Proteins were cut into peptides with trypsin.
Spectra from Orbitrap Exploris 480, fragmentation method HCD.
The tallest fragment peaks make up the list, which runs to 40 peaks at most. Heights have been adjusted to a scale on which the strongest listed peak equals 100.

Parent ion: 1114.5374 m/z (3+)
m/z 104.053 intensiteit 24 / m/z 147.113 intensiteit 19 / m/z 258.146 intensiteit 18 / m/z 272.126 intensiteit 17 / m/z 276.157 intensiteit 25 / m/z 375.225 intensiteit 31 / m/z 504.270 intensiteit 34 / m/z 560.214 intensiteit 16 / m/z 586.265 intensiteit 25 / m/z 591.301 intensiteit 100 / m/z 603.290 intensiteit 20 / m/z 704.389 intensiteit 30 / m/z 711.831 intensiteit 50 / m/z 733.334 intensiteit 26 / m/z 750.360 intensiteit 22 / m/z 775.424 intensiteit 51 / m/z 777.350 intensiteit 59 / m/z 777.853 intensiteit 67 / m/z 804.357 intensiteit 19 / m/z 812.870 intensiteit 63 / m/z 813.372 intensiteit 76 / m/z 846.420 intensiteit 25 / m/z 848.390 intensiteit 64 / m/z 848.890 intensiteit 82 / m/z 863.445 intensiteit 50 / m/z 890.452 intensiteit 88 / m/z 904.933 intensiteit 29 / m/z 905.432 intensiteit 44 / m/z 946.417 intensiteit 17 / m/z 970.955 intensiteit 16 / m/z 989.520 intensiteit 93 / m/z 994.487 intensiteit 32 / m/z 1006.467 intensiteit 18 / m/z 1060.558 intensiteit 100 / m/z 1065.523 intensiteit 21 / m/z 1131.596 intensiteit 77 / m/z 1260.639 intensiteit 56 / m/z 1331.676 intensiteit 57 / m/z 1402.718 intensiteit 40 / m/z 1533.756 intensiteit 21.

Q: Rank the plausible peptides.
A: GVAGGNFFIMAENNMAALMAAEAAVDAISEVEK 99%

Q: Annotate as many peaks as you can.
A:
ion	m/z
y(1)	147.113
y(2)	276.157
y(3)	375.225
y(4)	504.270
y(5)	591.301
y(6)	704.389
y(7)	775.424
y(8)	890.452
y(9)	989.520
y(10)	1060.558
y(11)	1131.596
y(12)	1260.639
y(13)	1331.676
y(14)	1402.718
y(15)	1533.756
b(7)	603.290
b(8)	750.360
b(9)	863.445
b(10)	994.487
b(11)	1065.523
y(2)-H2O	258.146
b(7)-NH3	586.265
b(8)-NH3	733.334
b(9)-NH3	846.420
internal-AAE	272.126
imm(M)	104.053

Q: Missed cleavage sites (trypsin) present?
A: The peptide contains none.

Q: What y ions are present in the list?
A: y1, y2, y3, y4, y5, y6, y7, y8, y9, y10, y11, y12, y13, y14 and y15.

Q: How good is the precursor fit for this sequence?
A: We calculate m/z 1114.5332, so the error is +3.8 ppm.

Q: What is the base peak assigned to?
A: The identity of the m/z 1060.558 peak is y(10): the last 10 residues (AVDAISEVEK), charge 1+.